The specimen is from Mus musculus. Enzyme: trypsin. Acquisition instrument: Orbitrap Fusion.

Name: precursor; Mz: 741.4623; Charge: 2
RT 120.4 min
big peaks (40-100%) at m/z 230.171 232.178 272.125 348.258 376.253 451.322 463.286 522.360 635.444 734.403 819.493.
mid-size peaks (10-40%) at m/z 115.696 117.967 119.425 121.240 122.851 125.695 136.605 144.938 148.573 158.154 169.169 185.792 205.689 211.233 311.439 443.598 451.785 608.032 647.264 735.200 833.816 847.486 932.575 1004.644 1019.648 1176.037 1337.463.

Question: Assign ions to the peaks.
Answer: y1 451.322 | y2 522.360 | y3 635.444 | y7 1019.648 | b1 376.253 | b2 463.286 | b5 734.403 | b6 847.486 | a1 348.258 | a6 819.493 | SPS internal 272.125

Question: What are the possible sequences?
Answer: [TMTpro]-ASPSSLLAK[TMTpro]
Certainty: firm
Other contenders: -

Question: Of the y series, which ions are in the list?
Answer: y1, y2, y3 and y7.

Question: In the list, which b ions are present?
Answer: b1, b2, b5 and b6.

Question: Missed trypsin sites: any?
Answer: No.